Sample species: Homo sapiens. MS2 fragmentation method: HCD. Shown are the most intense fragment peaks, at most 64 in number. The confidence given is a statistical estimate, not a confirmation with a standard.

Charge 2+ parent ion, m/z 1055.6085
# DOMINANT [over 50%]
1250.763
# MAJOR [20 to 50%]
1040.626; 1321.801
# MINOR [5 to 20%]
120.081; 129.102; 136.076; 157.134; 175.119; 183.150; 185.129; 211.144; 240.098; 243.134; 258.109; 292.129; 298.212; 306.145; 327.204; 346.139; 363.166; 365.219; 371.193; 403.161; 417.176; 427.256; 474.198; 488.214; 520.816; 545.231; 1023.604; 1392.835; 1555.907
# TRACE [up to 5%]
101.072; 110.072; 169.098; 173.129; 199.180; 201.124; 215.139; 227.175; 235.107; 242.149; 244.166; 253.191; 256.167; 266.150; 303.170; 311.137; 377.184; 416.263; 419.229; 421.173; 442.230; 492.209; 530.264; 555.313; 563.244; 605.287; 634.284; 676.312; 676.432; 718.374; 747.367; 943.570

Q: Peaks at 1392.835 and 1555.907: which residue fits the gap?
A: The two peaks differ by 163.072; this matches tyrosine (Y), residue mass 163.063.

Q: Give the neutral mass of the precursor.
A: Evaluating 2 × (m/z − 1.00728) gives 2109.202 Da.

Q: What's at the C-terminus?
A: Residue: arginine (R).

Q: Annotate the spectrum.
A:
* 101.072 = Q immonium
* 120.081 = F immonium
* 136.076 = Y immonium
* 157.134 = a2
* 169.098 = internal-AP
* 175.119 = y1
* 183.150 = internal-PL-CO
* 185.129 = b2
* 199.180 = internal-LI-CO
* 211.144 = internal-PL
* 215.139 = internal-IE-CO
* 227.175 = internal-LI
* 235.107 = internal-YA
* 240.098 = internal-EQ-H2O
* 242.149 = internal-GLA
* 243.134 = internal-IE
* 258.109 = internal-EQ
* 266.150 = internal-PPA
* 292.129 = internal-QY
* 298.212 = b3
* 306.145 = internal-YAA
* 363.166 = internal-QYA
* 365.219 = internal-PPAV
* 371.193 = internal-IEQ
* 403.161 = internal-EQY-H2O
* 416.263 = y4
* 421.173 = internal-EQY
* 427.256 = b4
* 492.209 = internal-EQYA
* 520.816 = y10²⁺
* 555.313 = b5
* 718.374 = b6
* 943.570 = y9
* 1023.604 = y10-NH3
* 1040.626 = y10
* 1250.763 = y12
* 1321.801 = y13
* 1392.835 = y14
* 1555.907 = y15

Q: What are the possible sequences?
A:
1. ALIEQYAAPLPPAVFLGLAR 0.99

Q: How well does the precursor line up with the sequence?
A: Against the calculated m/z of 1055.6066, the error is +1.8 ppm.

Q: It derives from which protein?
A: Farnesyl pyrophosphate synthase (FDPS, P14324), residues 393 to 412.

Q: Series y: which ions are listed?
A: y1, y4, y9, y10, y12, y13, y14 and y15.